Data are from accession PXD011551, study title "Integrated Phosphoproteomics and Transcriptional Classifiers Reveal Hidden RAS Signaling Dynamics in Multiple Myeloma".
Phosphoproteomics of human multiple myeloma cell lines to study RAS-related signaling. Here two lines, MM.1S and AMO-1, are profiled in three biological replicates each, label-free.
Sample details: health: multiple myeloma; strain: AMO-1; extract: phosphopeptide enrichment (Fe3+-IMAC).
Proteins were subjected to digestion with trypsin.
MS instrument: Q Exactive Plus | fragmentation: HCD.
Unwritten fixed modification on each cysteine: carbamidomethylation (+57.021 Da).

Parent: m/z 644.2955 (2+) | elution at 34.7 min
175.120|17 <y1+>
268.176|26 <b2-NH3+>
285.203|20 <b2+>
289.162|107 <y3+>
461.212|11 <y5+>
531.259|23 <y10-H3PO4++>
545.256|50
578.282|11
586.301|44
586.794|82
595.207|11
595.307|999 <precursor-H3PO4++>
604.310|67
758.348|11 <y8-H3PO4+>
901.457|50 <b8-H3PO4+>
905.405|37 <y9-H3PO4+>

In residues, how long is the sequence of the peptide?
The peptide is 11 residues long.

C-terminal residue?
Arginine, R.

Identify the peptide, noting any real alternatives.
KRFVS[Phospho]EGDGGR (99%)